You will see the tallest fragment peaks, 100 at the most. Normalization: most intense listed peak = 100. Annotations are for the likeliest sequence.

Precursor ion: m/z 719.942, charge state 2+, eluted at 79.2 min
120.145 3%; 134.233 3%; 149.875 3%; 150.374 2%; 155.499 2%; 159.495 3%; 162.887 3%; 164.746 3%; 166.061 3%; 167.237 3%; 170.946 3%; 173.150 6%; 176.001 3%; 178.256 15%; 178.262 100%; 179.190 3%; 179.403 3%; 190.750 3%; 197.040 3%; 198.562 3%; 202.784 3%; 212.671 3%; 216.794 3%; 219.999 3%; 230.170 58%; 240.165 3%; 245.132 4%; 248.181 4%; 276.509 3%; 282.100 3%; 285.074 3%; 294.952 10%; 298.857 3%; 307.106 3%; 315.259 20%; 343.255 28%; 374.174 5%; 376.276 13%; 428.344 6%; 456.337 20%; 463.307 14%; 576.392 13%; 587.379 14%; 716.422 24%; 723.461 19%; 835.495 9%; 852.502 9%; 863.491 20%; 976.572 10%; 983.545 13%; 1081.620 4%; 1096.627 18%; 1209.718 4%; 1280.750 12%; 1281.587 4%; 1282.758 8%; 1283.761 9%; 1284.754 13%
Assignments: 230.17 tag ion, 245.13 IM internal, 315.26 a(1), 343.26 b(1), 374.17 IME internal, 376.28 y(1), 428.34 a(2), 456.34 b(2), 463.31 y(2), 576.39 y(3), 587.38 b(3), 716.42 b(4), 723.46 y(4), 835.50 a(5), 852.50 y(5), 863.49 b(5), 976.57 b(6), 983.55 y(6), 1096.63 y(7)
Plausible peptides:
1) (tmt)-IIMEFLSK(tmt), probability 99%
Modified residues: a TMT 6/10/11-plex tag on the N-terminus and a TMT 6/10/11-plex tag on K8
Molecular formula: C62[13C]8H117N11[15N]2O16S
Theoretical neutral mass: 1437.8671 Da
Share of listed intensity explained: 54%
Backbone bonds with an ion: 7 of 7
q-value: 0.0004
Measured neutral mass: 1437.869 Da

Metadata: Source organism: Cricetulus griseus. Sample details: tmt channels: CHO-K1-IgG cells, CHL-YN-IgG cells, lung tissue (triplicates); fraction: 23. Protease: trypsin. Instrument = Orbitrap Fusion Lumos; fragmentation = HCD.